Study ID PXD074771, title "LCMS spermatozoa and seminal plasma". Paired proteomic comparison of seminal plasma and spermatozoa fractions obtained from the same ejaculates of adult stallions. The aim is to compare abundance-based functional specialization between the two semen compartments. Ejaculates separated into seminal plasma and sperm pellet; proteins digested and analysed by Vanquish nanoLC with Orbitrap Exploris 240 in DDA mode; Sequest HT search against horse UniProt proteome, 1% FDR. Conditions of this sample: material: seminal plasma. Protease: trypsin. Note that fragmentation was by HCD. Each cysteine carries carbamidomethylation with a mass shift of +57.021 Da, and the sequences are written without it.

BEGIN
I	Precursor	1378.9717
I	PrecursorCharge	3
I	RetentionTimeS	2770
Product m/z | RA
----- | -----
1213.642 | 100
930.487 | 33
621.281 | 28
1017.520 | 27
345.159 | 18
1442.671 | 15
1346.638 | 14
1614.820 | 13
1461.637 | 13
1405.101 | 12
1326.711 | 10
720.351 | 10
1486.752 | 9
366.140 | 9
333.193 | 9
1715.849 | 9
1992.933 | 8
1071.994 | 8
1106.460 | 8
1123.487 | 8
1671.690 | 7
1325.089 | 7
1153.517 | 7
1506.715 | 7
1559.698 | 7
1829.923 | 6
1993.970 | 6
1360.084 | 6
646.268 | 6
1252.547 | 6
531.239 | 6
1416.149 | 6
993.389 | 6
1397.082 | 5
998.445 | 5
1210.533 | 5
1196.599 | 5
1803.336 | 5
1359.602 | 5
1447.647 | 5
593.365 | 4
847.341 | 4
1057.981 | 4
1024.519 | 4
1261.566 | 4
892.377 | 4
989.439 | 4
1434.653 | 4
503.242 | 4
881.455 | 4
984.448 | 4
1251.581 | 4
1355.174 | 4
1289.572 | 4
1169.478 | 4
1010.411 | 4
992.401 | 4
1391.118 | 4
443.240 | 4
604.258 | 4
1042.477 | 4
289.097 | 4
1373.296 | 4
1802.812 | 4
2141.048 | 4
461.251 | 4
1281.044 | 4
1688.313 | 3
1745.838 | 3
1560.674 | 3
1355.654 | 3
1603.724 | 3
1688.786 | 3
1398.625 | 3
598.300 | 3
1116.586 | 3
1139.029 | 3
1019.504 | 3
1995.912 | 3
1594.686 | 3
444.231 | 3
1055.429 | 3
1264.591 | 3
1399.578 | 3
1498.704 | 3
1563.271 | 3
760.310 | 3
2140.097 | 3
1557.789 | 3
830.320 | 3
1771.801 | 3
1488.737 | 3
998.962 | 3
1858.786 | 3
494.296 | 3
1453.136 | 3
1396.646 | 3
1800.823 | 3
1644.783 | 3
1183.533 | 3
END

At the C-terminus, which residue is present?
K (lysine).

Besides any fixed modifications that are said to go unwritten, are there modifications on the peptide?
No reportable modification.

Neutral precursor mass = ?
4133.893 Da, from (m/z − 1.00728) × 3.

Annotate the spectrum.
289.097  int CQ
333.193  y(2)
345.159  b(3)
443.240  y(3)-H2O
444.231  y(3)-NH3
461.251  y(3)
494.296  int PVSPL
503.242  a(4)
531.239  b(4)
593.365  int PVSPLV
598.300  int PLVCQ
604.258  y(4)-NH3
621.281  y(4)
646.268  b(5)
720.351  y(5)
760.310  b(6)
830.320  b(7)-NH3
847.341  b(7)
930.487  y(7)
989.439  b(16)-H2O²⁺
992.401  b(8)-H2O
993.389  b(8)-NH3
998.445  b(16)²⁺
1010.411  b(8)
1017.520  y(8)
1071.994  b(17)²⁺
1106.460  b(9)-NH3
1116.586  y(9)
1123.487  b(9)
1153.517  b(18)²⁺
1196.599  y(10)-NH3
1210.533  b(19)²⁺
1213.642  y(10)
1251.581  b(10)
1252.547  b(20)-NH3²⁺
1281.044  b(21)-NH3²⁺
1289.572  b(21)²⁺
1325.089  b(22)²⁺
1326.711  y(11)
1373.296  p-NH3³⁺
1405.101  b(23)²⁺
1442.671  y(24)²⁺
1453.136  b(24)-NH3²⁺
1461.637  b(24)²⁺
1486.752  y(12)
1506.715  y(25)²⁺
1557.789  y(13)
1559.698  b(26)²⁺
1563.271  y(26)²⁺
1594.686  b(27)-NH3²⁺
1614.820  y(14)
1644.783  y(27)²⁺
1688.313  y(28)²⁺
1715.849  y(15)
1771.801  b(14)
1802.812  y(30)²⁺
1829.923  y(16)
1858.786  b(15)
1992.933  y(17)
1995.912  b(16)

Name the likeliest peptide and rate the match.
  ACLWDNSYLKPMEYSHFYNTGACIPVSPLVCQWK - near certain, 99%

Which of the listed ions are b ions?
b3, b4, b5, b6, b7, b8, b9, b10, b14, b15, b16, b17, b18, b19, b21, b22, b23, b24 and b26.